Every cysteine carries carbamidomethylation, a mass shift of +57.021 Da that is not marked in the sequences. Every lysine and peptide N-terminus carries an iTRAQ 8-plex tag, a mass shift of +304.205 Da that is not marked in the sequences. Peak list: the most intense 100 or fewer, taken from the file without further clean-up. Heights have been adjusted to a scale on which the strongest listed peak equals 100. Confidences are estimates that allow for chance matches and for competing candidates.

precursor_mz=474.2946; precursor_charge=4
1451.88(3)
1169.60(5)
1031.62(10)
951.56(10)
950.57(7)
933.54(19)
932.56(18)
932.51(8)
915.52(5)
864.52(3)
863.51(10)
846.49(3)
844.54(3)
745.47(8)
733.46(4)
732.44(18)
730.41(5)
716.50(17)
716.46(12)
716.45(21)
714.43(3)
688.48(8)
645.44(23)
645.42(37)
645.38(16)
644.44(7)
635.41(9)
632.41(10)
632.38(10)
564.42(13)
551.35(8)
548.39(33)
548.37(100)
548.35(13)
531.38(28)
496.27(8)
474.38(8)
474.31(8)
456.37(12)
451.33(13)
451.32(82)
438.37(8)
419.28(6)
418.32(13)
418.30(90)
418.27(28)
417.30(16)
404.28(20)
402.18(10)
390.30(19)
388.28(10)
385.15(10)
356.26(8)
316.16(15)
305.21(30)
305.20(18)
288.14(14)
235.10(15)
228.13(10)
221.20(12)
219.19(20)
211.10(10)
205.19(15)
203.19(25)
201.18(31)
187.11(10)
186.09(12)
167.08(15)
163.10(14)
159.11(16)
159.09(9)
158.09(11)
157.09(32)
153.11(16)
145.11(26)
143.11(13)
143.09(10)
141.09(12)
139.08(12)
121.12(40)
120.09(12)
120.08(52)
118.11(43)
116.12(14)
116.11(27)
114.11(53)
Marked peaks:
y1: 451.32
y2: 548.37
y3: 635.41
y4: 732.44
y7: 1031.62
b1: 418.30
b2: 531.38
b3: 645.42
b4: 716.46
b5: 863.51
b6: 950.57
y4-18: 714.43
b5-17: 846.49
b6-18: 932.56
b6-17: 933.54
a1: 390.30
reporter: 114.11
reporter: 116.11
reporter: 118.11
reporter: 121.12
b5 isotope: 864.52
What it could be:
  ILNAFSVLPSPK	99%
Calculated mass: 1893.1549 Da
Error: -3.0 ppm
Explained intensity: 41%
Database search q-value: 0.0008
Organism: Felis catus
Observed mass: 1893.149 Da
Order not fixed by the main ion series: V7-L8

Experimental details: The biological material was derived from Felis catus. The sample: time: 7 days post-infection. Enzymatic digestion was performed using trypsin. MS used: TripleTOF 5600.